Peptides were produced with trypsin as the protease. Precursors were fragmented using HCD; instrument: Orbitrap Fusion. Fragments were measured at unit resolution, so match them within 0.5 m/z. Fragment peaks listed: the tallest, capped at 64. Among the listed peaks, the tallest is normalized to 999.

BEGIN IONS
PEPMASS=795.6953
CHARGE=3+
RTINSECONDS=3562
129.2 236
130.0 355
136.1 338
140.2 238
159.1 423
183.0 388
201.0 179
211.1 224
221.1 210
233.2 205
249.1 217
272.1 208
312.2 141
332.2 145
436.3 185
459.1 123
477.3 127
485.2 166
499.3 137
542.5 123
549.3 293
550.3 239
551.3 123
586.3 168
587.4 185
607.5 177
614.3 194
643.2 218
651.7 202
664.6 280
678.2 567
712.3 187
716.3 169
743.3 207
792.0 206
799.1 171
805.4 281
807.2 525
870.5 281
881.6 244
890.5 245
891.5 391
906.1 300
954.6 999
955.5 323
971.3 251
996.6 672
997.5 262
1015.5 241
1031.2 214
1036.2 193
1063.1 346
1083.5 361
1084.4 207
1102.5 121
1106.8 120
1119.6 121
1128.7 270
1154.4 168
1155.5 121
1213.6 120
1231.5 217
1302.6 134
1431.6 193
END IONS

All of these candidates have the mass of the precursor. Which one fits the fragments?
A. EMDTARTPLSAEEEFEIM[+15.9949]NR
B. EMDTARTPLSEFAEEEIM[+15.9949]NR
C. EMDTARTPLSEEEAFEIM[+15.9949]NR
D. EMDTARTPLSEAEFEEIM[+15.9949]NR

EMDTARTPLSEAEFEEIM[+15.9949]NR, listed as D. Match counts for b and y ions: 18 for A, 14 for B, 13 for C and 20 for D.

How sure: secure
Annotated peaks:
233.2  a2+
272.1  y2-NH3+
436.3  y3+
459.1  b4-H2O+
477.3  b4+
542.5  y8++
549.3  y4+
607.5  b11-H2O++ or y15-H2O+++
651.7  b12++
678.2  y5+
716.3  b13++
805.4  b7+
807.2  y6+
954.6  y7+
955.5  y7+ 13C
996.6  y17-H2O++
1015.5  b9+
1063.1  y18++
1083.5  y8+
1084.4  y8+ 13C
1102.5  b10+
1119.6  y19-H2O++
1128.7  y19++
1154.4  y9+
1155.5  y9+ 13C
1213.6  b11-H2O+
1231.5  b11+
1302.6  b12+
1431.6  b13+